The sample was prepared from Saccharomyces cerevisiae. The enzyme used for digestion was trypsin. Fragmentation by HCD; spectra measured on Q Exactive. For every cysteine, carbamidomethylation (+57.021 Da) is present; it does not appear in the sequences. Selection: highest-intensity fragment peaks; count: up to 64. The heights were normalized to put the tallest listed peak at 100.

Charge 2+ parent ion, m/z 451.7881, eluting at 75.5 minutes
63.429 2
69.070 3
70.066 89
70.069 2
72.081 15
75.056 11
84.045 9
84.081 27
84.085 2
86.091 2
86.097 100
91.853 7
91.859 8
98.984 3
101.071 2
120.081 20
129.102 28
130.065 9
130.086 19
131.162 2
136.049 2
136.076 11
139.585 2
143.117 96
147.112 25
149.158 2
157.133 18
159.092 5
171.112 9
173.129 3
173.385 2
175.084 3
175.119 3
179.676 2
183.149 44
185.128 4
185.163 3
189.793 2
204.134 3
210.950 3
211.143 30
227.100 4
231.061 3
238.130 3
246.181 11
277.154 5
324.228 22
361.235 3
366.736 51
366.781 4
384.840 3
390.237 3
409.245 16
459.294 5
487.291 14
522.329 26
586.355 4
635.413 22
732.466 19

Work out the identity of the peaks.
m/z 147.112: y1 +K
m/z 246.181: y2 +V
m/z 409.245: y3 +Y
m/z 522.329: y4 +I
m/z 635.413: y5 +L
m/z 732.466: y6 +P
m/z 366.736: y6(2+)
m/z 171.112: b2 +GI
m/z 129.102: y1-H2O
m/z 130.086: y1-NH3
m/z 143.117: a2
m/z 183.149: internal IP-CO
m/z 211.143: internal IP
m/z 277.154: internal IY
m/z 324.228: internal IPL
m/z 390.237: internal LIY
m/z 487.291: internal PLIY
m/z 70.066: imm(P)
m/z 72.081: imm(V)
m/z 84.081: imm(K-NH3)
m/z 86.097: imm(L/I)
m/z 136.076: imm(Y)

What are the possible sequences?
GIPLIYVK
Confidence: very high

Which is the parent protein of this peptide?
Serine/threonine-protein kinase SKY1 (SKY1, Q03656), residues 264 to 271.